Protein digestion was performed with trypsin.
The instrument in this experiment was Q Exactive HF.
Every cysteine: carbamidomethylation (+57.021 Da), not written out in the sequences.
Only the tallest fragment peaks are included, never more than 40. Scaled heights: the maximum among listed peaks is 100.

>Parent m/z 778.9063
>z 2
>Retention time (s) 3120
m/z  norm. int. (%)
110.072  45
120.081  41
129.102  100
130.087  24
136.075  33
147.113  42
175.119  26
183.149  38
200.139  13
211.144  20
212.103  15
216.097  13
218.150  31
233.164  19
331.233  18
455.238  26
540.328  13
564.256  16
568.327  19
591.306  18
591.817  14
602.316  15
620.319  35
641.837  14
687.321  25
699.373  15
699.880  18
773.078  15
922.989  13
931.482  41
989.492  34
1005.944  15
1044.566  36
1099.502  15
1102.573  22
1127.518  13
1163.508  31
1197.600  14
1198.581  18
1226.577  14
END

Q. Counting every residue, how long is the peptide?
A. A total of 14 residues.

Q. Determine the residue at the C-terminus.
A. K, lysine.

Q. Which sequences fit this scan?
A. FGIHINEDNSVIAK (prob. 99%)

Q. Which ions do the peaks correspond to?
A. 110.07 immonium H, 120.08 immonium F, 129.10 y1-H2O, 130.09 y1-NH3, 147.11 y1, 200.14 y2-H2O, 218.15 y2, 331.23 y3, 455.24 b4, 540.33 a5, 564.26 b10++, 568.33 b5, 620.32 y11++, 989.49 y9, 1102.57 y10, 1127.52 b10, 1198.58 a11, 1226.58 b11

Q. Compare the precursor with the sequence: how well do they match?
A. Taking 778.9070 as the calculated m/z, the error equals -0.9 ppm.

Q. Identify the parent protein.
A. 1,4-alpha-glucan branching enzyme (100118463, A0A7M7H6I2), residues 66 to 79.

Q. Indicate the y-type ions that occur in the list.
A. y1, y2, y3, y9, y10 and y11.

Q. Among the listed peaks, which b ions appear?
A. b4, b5, b10 and b11.